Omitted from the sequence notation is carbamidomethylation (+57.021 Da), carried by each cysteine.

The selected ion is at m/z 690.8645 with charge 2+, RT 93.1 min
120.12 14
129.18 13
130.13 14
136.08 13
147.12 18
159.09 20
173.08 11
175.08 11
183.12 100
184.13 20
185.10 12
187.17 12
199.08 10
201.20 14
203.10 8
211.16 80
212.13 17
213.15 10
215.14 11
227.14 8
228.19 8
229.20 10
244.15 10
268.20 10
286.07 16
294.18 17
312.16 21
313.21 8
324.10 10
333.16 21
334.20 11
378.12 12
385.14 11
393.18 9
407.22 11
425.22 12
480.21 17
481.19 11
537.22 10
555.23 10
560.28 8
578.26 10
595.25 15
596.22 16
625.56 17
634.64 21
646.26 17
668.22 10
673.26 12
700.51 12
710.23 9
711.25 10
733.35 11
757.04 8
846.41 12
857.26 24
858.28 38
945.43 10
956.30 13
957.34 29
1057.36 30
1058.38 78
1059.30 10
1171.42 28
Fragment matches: a2 at 183.12 | b2 at 211.16 | y8 at 1057.36 | y6 at 857.26 | y2 at 333.16 | immonium W at 159.09 | y1 at 147.12 | y3 at 480.21 | y4 at 595.25 | immonium F at 120.12 | y7 at 956.30 | b4 at 425.22 | b4-H2O at 407.22 | y4-NH3 at 578.26 | b3 at 324.10 | y5 at 710.23
Call: LPITVFDDFWK
Posterior probability: 99%
Modifications: none | Elemental formula: C69H97N13O17 | Calculated monoisotopic mass: 1379.7125 Da | Precursor error: +1.4 ppm | Matched intensity: 36% | Cleavages seen: 9 of 10 | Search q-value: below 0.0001 | Observed mass: 1379.714 Da | Residues the ladder does not order: L1-P2

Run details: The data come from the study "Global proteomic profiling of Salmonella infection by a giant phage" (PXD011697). Taxon: Salmonella phage SPN3US. The sample: material: cells; medium: M9CA medium with glucose. The digesting enzyme was trypsin. Spectra from Orbitrap Fusion Lumos. Low-resolution MS/MS; allow 0.5 m/z on fragment masses.